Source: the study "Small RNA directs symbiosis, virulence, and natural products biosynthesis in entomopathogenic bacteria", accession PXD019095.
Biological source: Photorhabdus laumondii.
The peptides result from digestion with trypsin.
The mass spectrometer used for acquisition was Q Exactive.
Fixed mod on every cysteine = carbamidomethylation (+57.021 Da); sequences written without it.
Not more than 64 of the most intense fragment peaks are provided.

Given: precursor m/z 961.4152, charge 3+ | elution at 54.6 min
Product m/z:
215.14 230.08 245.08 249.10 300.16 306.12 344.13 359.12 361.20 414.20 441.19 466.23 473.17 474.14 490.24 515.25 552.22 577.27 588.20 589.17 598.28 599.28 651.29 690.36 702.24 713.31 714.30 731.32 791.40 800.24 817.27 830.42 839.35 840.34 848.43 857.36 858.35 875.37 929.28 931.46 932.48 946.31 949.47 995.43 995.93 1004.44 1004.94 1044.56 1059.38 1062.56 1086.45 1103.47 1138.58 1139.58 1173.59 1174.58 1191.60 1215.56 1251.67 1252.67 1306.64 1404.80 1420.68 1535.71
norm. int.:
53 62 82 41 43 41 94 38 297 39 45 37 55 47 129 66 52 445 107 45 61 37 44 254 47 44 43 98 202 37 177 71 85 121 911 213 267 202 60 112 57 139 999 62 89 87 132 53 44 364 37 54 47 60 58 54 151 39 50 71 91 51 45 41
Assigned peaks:
y2: 361.20
y3: 490.24
y4: 577.27
y5: 690.36
y6: 791.40
y7: 848.43
y8: 949.47
y9: 1062.56
y10: 1191.60
y12: 1420.68
y13: 1535.71
y17^2: 1004.44
b3: 300.16
b4: 414.20
b5: 515.25
b7: 731.32
b9: 875.37
b11: 1103.47
y7-H2O: 830.42
y8-H2O: 931.46
y8-H2O^2: 466.23
y9-H2O: 1044.56
y10-H2O: 1173.59
y10-NH3: 1174.58
y17-H2O^2: 995.43
y17-NH3^2: 995.93
b6-H2O: 598.28
b7-H2O: 713.31
b7-NH3: 714.30
b9-H2O: 857.36
b9-NH3: 858.35
internal LT: 215.14
internal DN: 230.08
internal DE: 245.08
internal PMD: 344.13
internal EDN: 359.12
internal PMDE: 473.17
internal DEDN: 474.14
internal PMDED: 588.20
internal PMDEDN: 702.24
b6-H2O 13C: 599.28
y8-H2O 13C: 932.48
y17^2 13C: 1004.94
Leading candidate: LADNTTDGSPMDEDNDELTGTLSEWR (0.99)
Modified residues: none | Formula: C117H180N32O51S | Calculated mass: 2881.2196 Da | Matched intensity: 82% | Observed mass: 2881.224 Da | Order not fixed by the main ion series: L1-D3, T6-D7, G8-S9, P10-M11, D12-E13, N15-D16, W25-R26